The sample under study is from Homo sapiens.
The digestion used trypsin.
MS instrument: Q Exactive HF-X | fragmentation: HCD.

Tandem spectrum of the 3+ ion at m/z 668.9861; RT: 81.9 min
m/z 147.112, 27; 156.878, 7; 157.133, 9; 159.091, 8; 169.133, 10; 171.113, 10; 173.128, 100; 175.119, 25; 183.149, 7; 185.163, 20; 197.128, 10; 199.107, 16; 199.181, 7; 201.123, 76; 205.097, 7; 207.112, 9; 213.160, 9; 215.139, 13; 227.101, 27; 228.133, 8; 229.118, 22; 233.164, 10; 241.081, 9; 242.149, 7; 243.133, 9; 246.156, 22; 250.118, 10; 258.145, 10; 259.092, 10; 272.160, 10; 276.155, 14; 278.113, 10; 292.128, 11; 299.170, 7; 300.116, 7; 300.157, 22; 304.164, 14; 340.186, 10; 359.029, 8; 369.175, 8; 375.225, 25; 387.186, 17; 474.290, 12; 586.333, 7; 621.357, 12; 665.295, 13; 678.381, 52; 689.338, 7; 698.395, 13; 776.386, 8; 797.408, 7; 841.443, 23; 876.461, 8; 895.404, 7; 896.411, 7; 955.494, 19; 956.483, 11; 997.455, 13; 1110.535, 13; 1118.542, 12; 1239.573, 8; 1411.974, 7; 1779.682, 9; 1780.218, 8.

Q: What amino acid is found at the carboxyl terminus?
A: K (lysine).

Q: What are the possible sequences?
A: SLADIEEEYNYGFVVEK
Est. probability: 99%

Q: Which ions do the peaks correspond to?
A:
173.128: a2
201.123: b2
678.381: y6
147.112: y1
375.225: y3
841.443: y7
300.157: int LAD
229.118: int DI
955.494: y8
387.186: b4
276.155: y2
304.164: int GFV
215.139: int IE-CO
1118.542: y9
621.357: y5
474.290: y4
272.160: b3
259.092: int EE
278.113: int YN
250.118: int YN-CO
258.145: y2-H2O
241.081: int EE-H2O
243.133: int IE
369.175: b4-H2O
205.097: int GF

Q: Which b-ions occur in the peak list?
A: b2, b3 and b4.

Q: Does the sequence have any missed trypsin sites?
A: The peptide contains none.